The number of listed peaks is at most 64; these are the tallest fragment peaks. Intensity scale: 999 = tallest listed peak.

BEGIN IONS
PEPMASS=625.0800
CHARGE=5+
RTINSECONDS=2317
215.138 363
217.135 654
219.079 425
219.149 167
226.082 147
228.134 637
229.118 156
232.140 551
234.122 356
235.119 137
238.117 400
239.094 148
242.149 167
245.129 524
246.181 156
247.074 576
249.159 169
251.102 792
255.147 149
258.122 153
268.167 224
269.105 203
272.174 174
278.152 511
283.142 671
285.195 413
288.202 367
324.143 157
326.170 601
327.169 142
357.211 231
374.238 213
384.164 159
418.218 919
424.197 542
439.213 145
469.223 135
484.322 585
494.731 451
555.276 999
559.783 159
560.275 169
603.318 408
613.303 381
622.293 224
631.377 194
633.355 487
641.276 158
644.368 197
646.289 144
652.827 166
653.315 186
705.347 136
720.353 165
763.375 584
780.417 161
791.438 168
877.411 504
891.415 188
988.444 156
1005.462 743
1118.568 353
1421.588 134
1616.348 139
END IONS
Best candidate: MDYGDTVMHGLEAN(+0.98)PNAWLQNHAHWGR
Posterior probability: 0.40
Runners-up: MDYGDTVMHGLEANPN(+0.98)AWLQNHAHWGR [0.40]; MDYGDTVMHGLEANPNAWLQNHAHWGR at M+1 [0.05]
Protein match: Proton-coupled amino acid transporter 2 (SLC36A2, Q495M3)
Protein positions: 121-147
Neutral mass: 3120.364 Da
Fragment annotation, assuming the first:
219.079	a2
232.140	y2
247.074	b2
283.142	int. PNA
418.218	y3
439.213	y7++
469.223	int. TVMH
494.731	y8-NH3++
555.276	y4
559.783	y9++
652.827	y10++
763.375	y6
877.411	y7
988.444	y8-NH3
1005.462	y8
1118.568	y9

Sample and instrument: The sample was sourced from Homo sapiens. Urinary exosomes isolated from human urine; proteins digested, peptides fractionated for deep proteome analysis; ubiquitin-remnant (K-GG) peptides enriched by immunoprecipitation; LC-MS/MS on Q Exactive. Experimental condition: material: urinary exosomes. Peptide fragmentation: HCD.